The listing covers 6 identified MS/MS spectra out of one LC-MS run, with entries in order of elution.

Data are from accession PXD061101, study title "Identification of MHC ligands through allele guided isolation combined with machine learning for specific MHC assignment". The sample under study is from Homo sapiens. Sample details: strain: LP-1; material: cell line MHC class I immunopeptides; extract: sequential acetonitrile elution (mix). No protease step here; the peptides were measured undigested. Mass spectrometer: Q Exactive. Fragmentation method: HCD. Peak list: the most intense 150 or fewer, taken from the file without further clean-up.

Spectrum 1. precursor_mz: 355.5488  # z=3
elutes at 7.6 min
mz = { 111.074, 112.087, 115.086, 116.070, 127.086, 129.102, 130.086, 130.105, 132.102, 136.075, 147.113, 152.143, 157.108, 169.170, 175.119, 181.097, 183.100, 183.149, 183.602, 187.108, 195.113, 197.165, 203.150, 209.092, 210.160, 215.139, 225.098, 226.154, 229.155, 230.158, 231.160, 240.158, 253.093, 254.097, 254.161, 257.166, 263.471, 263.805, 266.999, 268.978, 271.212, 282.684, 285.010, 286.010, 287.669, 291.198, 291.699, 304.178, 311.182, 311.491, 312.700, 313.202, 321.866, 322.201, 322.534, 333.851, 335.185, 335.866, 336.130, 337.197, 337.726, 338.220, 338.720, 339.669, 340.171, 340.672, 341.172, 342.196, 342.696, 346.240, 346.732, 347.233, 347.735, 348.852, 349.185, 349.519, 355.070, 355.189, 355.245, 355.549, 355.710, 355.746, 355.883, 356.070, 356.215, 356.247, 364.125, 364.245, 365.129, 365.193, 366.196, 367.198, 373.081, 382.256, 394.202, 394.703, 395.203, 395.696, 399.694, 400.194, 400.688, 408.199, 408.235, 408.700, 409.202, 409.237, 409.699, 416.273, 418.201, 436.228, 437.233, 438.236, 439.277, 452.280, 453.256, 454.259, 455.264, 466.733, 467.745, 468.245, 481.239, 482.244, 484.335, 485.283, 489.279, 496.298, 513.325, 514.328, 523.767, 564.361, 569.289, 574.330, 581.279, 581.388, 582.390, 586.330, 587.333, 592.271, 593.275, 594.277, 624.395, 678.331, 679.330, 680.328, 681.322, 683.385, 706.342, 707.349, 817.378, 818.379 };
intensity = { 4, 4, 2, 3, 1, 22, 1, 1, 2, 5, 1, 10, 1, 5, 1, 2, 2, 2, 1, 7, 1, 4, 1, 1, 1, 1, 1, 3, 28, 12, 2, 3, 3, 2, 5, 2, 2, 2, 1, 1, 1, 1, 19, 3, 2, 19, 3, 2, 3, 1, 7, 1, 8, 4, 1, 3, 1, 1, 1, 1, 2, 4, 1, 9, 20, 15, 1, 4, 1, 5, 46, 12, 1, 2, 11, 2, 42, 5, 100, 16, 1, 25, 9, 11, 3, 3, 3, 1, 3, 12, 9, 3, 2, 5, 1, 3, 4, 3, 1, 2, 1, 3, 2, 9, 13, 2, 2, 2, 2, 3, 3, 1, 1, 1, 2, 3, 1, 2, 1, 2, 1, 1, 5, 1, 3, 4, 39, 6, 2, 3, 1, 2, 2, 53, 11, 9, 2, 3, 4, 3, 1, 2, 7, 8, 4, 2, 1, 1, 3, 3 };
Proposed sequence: RPKPPNVRT (fairly confident)
Monoisotopic mass: 1063.6251 Da
Ions assigned: 355.549 p^3, 355.883 p^3 13C, 586.330 y5, 382.256 b3, 254.161 b2, 112.087 immonium R-NH3, 342.196 y6^2, 356.215 p^3 13C2, 240.158 b4^2, 489.279 y4, 587.333 y5 13C, 683.385 y6, 342.696 y6^2 13C, 364.245 b3-H2O

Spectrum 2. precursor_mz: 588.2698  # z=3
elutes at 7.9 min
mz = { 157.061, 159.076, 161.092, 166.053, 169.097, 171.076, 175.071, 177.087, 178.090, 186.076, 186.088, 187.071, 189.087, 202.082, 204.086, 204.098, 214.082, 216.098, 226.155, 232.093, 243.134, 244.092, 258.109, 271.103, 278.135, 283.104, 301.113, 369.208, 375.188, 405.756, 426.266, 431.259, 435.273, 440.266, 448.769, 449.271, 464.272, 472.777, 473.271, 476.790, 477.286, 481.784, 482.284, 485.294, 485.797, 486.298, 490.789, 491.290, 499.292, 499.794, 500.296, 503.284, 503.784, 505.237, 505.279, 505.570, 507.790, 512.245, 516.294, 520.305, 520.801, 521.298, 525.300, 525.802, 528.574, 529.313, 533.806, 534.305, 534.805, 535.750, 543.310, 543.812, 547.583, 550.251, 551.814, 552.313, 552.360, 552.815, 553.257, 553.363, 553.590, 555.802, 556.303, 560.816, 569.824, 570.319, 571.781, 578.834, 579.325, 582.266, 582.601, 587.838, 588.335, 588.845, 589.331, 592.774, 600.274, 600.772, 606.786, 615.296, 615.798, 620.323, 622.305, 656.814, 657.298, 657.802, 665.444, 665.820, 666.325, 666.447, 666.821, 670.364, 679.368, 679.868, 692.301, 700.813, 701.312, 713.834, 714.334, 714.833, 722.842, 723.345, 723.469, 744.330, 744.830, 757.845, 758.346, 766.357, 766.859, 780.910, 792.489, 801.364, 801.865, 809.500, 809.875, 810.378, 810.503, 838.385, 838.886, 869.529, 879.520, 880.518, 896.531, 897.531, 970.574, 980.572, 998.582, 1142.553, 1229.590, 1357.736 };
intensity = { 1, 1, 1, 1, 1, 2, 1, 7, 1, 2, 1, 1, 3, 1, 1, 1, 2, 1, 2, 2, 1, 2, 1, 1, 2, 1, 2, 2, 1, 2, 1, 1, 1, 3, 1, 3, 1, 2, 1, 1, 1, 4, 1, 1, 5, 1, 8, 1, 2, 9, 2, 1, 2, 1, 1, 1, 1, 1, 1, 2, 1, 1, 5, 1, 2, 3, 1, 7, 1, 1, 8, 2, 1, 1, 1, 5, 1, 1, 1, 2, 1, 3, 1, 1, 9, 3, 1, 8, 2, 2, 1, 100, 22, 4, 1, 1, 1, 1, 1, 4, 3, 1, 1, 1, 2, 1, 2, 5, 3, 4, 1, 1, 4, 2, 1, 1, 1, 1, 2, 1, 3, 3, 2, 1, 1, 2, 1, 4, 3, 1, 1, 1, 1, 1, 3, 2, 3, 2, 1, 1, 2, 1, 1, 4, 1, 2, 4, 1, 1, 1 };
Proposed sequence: SGSSNTSTANRSTHNEL (fairly confident)
Monoisotopic mass: 1761.7878 Da
Ions assigned: 665.820 y12^2, 615.296 y11^2, 766.357 y14^2, 722.842 y13^2, 766.859 y14^2 13C, 809.875 y15^2, 666.325 y12^2 13C, 723.345 y13^2 13C, 615.798 y11^2 13C, 232.093 b3, 810.378 y15^2 13C, 714.334 y13-NH3^2, 214.082 b3-H2O, 582.266 p-H2O^3, 301.113 b4-H2O, 838.385 y16^2, 757.845 y14-NH3^2, 571.781 y10^2, 582.601 p-H2O^3 13C, 714.833 y13-NH3^2 13C, 758.346 y14-NH3^2 13C, 801.364 y15-NH3^2, 1229.590 y11, 838.886 y16^2 13C, 656.814 y12-H2O^2, 606.786 y11-NH3^2, 1142.553 y10, 713.834 y13-H2O^2, 801.865 y15-NH3^2 13C, 512.245 y4, 375.188 y3, 243.134 y2-H2O, 204.098 a3, 666.821 y12^2 13C2

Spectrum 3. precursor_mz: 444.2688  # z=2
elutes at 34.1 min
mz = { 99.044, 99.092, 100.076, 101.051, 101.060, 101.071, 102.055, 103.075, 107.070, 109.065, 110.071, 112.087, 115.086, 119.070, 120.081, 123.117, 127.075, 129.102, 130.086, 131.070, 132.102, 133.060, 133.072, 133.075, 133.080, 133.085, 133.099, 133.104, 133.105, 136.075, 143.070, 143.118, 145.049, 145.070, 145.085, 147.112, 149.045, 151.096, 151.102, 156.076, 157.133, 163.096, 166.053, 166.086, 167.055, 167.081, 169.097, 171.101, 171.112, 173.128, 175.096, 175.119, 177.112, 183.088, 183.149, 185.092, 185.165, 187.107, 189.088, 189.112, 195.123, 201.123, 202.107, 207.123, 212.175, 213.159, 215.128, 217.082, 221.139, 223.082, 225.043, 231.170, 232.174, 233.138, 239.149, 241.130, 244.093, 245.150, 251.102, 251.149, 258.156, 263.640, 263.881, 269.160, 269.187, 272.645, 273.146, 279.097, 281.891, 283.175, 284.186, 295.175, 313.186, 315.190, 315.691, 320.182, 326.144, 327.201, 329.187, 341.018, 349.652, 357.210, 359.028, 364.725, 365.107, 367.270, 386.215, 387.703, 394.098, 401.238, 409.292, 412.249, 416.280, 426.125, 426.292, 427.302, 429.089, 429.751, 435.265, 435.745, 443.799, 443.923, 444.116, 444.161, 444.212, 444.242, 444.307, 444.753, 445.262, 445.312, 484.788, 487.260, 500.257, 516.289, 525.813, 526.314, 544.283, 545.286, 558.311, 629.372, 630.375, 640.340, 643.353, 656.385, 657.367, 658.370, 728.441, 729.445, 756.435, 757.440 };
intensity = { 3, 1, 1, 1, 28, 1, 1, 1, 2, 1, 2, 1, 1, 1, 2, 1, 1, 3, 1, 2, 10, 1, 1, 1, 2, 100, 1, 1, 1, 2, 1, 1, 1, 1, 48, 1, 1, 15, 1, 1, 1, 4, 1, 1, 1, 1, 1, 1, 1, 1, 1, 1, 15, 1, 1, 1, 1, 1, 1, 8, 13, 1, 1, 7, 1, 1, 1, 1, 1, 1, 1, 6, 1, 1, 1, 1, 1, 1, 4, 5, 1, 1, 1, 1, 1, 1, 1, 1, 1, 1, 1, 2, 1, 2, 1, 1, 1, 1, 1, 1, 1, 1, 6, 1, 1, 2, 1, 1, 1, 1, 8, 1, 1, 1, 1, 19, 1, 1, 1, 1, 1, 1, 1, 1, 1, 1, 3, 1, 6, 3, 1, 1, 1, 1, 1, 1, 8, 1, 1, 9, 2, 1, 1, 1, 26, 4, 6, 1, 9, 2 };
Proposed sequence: TRQTGIVL (fairly confident)
Monoisotopic mass: 886.5236 Da
Ions assigned: 657.367 b6, 132.102 y1, 629.372 a6, 756.435 b7, 544.283 b5, 728.441 a7, 231.170 y2, 658.370 b6 13C, 757.440 b7 13C, 630.375 a6 13C, 545.286 b5 13C, 729.445 a7 13C, 272.645 b5^2, 263.640 b5-H2O^2, 101.071 immonium Q, 329.187 b6^2, 241.130 b2-NH3, 112.087 immonium R-NH3, 487.260 b4, 258.156 b2, 320.182 b6-H2O^2, 640.340 b6-NH3, 232.174 y2 13C, 386.215 b3, 213.159 y2-H2O, 273.146 b5^2 13C, 435.265 p-H2O^2, 516.289 a5

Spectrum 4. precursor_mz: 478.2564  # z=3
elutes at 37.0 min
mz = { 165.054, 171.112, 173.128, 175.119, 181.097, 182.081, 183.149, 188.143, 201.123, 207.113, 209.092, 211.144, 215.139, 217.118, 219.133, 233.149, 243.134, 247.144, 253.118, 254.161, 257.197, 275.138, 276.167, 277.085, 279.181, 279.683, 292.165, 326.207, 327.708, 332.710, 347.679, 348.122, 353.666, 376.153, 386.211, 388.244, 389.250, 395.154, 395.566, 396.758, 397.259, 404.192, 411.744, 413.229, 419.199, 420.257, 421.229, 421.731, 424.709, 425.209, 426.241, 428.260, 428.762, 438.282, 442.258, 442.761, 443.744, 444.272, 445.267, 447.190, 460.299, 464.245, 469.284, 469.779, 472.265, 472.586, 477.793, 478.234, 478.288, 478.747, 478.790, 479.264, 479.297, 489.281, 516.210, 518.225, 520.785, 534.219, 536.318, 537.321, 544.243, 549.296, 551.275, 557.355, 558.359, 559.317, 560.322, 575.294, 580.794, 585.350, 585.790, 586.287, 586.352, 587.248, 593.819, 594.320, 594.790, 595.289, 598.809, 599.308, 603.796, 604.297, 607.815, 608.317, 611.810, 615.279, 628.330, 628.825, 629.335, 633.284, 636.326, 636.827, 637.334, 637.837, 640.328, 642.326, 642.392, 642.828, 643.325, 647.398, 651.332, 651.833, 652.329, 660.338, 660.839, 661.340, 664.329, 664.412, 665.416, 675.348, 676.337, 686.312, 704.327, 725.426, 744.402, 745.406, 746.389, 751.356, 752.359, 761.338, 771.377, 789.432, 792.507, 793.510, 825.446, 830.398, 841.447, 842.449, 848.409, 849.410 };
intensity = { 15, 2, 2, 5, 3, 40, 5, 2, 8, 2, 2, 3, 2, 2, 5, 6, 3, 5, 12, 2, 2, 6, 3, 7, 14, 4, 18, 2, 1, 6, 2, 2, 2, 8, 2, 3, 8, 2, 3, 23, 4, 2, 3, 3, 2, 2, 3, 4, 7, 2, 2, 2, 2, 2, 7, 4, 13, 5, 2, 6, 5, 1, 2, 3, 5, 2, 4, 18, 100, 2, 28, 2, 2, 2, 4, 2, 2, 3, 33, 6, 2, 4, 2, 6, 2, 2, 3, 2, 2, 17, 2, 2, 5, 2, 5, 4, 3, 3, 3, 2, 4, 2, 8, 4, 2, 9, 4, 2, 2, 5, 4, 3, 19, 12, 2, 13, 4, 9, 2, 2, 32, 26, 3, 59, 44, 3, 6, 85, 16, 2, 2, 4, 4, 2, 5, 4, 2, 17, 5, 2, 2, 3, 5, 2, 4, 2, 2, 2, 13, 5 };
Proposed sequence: IPRAFPSDRSSSL (confident)
Monoisotopic mass: 1431.7470 Da
Ions assigned: 660.338 y12^2, 660.839 y12^2 13C, 651.332 b12^2, 651.833 b12^2 13C, 585.350 b5, 751.356 y7, 848.409 y8, 642.326 b12-H2O^2, 642.828 b12-H2O^2 13C, 201.123 y2-H2O, 607.815 b11^2, 424.709 y8^2, 447.190 int FPSD, 557.355 a5, 664.329 y6, 752.359 y7 13C, 175.119 b3-H2O^2, 586.352 b5 13C, 849.410 y8 13C, 472.265 int PRAF, 219.133 y2, 183.149 a2, 608.317 b11^2 13C, 549.296 y5, 211.144 b2, 661.340 y12^2 13C2, 598.809 b11-H2O^2, 652.329 b12^2 13C2, 438.282 b4, 558.359 a5 13C, 425.209 y8^2 13C, 599.308 b11-H2O^2 13C, 611.810 y11^2, 830.398 y8-H2O, 520.785 b9^2, 643.325 b12-H2O^2 13C2

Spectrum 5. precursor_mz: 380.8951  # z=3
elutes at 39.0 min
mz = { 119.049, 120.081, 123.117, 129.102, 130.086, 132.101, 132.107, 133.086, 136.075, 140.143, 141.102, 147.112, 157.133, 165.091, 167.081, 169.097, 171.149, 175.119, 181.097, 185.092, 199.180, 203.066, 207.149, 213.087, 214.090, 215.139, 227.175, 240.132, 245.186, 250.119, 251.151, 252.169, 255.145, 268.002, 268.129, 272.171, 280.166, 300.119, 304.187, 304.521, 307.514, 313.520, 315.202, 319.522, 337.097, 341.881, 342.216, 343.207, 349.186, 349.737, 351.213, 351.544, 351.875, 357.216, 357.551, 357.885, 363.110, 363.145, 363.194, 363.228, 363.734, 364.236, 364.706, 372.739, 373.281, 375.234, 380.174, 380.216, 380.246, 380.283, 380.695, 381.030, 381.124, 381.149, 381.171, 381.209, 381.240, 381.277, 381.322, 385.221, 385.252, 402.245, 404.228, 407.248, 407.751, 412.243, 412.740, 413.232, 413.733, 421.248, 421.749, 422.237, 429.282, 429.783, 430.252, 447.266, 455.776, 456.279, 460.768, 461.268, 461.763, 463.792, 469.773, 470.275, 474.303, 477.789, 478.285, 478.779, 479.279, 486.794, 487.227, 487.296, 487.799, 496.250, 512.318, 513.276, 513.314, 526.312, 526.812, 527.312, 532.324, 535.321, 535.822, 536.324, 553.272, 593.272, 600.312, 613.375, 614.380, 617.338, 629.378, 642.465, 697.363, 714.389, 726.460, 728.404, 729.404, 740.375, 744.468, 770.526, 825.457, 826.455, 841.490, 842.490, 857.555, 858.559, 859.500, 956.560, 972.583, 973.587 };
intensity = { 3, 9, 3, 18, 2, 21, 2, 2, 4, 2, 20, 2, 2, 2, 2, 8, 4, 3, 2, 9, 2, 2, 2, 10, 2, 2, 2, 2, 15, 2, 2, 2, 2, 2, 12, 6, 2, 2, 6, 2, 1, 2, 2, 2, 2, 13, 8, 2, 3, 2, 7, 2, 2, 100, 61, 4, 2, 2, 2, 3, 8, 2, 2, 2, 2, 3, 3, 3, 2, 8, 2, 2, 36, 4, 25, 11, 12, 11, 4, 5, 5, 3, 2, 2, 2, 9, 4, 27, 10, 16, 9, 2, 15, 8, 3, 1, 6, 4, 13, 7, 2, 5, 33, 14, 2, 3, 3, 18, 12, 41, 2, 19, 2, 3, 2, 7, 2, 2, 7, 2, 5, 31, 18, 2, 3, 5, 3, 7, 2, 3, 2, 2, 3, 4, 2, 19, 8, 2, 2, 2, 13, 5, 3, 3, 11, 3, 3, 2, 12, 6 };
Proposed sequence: APDSQRLKLL (confident)
Monoisotopic mass: 1139.6663 Da
Ions assigned: 357.216 y9^3, 357.551 y9^3 13C, 486.794 y8^2, 535.321 y9^2, 132.101 y1, 141.102 a2, 487.296 y8^2 13C, 535.822 y9^2 13C, 245.186 y2, 429.282 y7^2, 972.583 y8, 857.555 y7, 429.783 y7^2 13C, 169.097 b2, 526.812 y9-NH3^2, 973.587 y8 13C, 357.885 y9^3 13C2, 477.789 y8-H2O^2, 858.559 y7 13C, 697.363 int PDSQRL, 373.281 y3, 536.324 y9^2 13C2, 526.312 y9-H2O^2, 770.526 y6, 527.312 y9-NH3^2 13C, 642.465 y5, 487.799 y8^2 13C2, 487.227 int DSQR, 300.119 int PDS, 227.175 y2-H2O

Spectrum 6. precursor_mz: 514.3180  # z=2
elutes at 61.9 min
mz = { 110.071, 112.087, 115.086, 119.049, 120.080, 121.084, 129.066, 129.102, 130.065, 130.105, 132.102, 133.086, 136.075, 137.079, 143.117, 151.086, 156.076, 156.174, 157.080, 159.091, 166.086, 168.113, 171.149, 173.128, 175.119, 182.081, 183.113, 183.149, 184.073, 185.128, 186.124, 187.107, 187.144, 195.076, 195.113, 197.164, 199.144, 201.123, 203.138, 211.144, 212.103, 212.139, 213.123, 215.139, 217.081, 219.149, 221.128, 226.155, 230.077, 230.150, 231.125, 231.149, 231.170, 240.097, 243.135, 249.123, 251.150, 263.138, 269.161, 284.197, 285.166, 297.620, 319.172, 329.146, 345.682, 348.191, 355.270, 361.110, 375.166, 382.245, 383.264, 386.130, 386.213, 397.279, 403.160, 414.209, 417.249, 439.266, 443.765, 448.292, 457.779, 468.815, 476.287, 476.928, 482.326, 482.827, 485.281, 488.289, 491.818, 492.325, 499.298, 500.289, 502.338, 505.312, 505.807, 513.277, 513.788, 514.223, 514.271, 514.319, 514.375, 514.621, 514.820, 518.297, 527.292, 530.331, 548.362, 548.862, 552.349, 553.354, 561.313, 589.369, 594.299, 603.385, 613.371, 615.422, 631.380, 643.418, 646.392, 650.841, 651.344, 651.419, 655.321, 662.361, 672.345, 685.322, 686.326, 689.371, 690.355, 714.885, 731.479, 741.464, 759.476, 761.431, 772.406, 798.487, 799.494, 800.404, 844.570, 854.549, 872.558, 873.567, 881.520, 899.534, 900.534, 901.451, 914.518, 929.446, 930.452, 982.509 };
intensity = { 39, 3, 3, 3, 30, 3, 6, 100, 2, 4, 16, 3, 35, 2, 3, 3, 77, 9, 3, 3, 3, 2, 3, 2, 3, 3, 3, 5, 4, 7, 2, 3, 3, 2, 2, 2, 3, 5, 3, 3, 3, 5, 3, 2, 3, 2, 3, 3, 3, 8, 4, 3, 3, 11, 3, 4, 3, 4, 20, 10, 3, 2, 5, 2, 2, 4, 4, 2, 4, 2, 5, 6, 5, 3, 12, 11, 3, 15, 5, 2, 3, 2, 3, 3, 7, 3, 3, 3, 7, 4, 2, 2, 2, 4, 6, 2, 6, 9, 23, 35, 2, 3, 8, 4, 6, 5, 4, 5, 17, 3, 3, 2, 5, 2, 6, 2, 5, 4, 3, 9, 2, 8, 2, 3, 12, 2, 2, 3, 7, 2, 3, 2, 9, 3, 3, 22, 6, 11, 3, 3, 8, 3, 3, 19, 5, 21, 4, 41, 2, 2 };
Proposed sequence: KTFVLGLLH (confident)
Monoisotopic mass: 1026.6226 Da
Ions assigned: 156.076 y1, 110.071 immonium H, 514.319 p^2, 120.080 immonium F, 798.487 y7, 269.161 y2, 899.534 y8, 552.349 y5, 439.266 y4, 284.197 int LGL, 759.476 b7, 514.820 p^2 13C, 651.419 y6, 872.558 b8, 230.150 b2, 799.494 y7 13C, 505.807 p-NH3^2, 900.534 y8 13C, 383.264 int VLGL, 212.139 b2-H2O, 505.312 p-H2O^2, 348.191 int TFV, 121.084 immonium F 13C, 881.520 y8-H2O, 854.549 b8-H2O, 873.567 b8 13C, 417.249 int FVLG, 251.150 y2-H2O, 213.123 b2-NH3, 731.479 a7, 476.287 b4, 157.080 y1 13C, 844.570 a8, 397.279 int LGLL, 553.354 y5 13C, 646.392 b6, 448.292 a4, 382.245 y3, 589.369 b5, 741.464 b7-H2O